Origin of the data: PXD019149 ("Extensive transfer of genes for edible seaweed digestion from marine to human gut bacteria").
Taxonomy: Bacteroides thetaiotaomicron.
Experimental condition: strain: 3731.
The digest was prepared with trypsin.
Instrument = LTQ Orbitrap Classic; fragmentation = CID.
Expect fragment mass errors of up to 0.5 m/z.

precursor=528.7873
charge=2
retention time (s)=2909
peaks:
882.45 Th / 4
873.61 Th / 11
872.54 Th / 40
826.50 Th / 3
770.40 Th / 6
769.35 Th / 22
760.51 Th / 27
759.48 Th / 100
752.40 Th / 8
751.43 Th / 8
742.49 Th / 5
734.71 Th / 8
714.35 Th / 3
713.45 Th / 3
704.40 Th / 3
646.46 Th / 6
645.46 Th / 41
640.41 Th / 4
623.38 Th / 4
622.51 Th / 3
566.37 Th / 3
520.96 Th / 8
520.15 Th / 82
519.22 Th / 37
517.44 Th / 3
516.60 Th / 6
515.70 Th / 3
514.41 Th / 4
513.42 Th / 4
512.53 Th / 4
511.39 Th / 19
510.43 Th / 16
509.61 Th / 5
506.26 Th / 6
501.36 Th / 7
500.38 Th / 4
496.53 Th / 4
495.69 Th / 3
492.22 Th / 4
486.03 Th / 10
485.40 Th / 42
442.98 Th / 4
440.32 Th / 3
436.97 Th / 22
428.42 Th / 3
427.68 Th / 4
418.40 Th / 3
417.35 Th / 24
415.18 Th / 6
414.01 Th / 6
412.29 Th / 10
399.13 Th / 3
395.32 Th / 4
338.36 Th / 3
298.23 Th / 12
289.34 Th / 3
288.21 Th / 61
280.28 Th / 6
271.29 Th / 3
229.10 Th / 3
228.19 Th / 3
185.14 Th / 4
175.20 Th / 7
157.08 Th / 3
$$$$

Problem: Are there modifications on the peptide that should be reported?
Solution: Modifications to report: none.

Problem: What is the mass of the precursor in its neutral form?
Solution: Take the m/z, subtract 1.00728, multiply what remains by 2, and you get 1055.560 Da.

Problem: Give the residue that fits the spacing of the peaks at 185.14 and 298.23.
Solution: They sit 113.09 apart, and that matches leucine or isoleucine (L/I) (residue mass 113.08).

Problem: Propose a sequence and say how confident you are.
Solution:
* SPINDLELR (confidence 99%)

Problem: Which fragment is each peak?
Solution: 759.48 = y_6; 520.15 = precursor-H2O²⁺; 288.21 = y_2; 485.40 = y_8²⁺; 645.46 = y_5; 872.54 = y_7; 760.51 = y_6 13C; 417.35 = y_3; 436.97 = y_7²⁺; 769.35 = b_7; 298.23 = b_3; 873.61 = y_7 13C; 412.29 = b_4; 752.40 = b_7-NH3; 751.43 = b_7-H2O; 175.20 = y_1; 646.46 = y_5 13C; 280.28 = b_3-H2O; 770.40 = b_7 13C; 742.49 = y_6-NH3; 640.41 = b_6; 185.14 = b_2; 395.32 = b_4-NH3; 623.38 = b_6-NH3; 882.45 = b_8; 513.42 = y_4-NH3; 271.29 = y_2-NH3; 418.40 = y_3 13C